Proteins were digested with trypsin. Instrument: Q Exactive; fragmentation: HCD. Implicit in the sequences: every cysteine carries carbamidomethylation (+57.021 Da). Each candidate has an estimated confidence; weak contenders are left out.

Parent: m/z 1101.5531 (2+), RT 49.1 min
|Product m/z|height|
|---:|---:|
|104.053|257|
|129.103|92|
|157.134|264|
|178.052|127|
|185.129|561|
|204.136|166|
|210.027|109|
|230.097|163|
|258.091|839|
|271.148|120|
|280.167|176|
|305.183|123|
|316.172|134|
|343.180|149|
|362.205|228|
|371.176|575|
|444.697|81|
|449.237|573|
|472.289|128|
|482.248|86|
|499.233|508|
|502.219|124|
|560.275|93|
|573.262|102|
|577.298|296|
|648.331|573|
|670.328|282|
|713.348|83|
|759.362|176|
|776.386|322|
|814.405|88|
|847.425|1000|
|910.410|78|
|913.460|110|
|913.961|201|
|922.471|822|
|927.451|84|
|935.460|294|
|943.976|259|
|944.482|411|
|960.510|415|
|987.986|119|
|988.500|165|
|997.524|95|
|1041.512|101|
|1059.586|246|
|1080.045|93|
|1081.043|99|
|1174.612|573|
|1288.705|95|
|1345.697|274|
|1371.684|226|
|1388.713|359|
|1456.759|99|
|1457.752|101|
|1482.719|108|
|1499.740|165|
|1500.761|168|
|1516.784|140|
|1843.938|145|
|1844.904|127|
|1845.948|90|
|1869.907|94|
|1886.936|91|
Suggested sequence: AIMPCIQGR(cit)DVIAQAQSGTGK
Certainty: high
Modifications: citrullination on R9
Molecular formula: C91H156N28O31S2
Cleavages seen: 16 of 20
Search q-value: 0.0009
Observed mass: 2201.092 Da
Order not fixed by the main ion series: A1-I2, P4-C5, G8-R9, G20-K21
Assigned peaks:
Imm-M 104.053
y1-H2O 129.103
a2 157.134
b2 185.129
y2 204.136
internal PC-CO 230.097
internal PC 258.091
y3 305.183
b3 316.172
y4 362.205
internal PCI 371.176
y5 449.237
internal PCIQ 499.233
internal IMPC 502.219
y6-NH3 560.275
b5 573.262
y6 577.298
y7 648.331
y8-NH3 759.362
y8 776.386
b7 814.405
y9 847.425
y18-NH3^2 935.460
y18^2 943.976
y18^2 13C 944.482
y10 960.510
y11 1059.586
y12 1174.612
y14-NH3 1371.684
y14 1388.713
y15-NH3 1499.740
y15 1516.784
y18-NH3 1869.907
y18 1886.936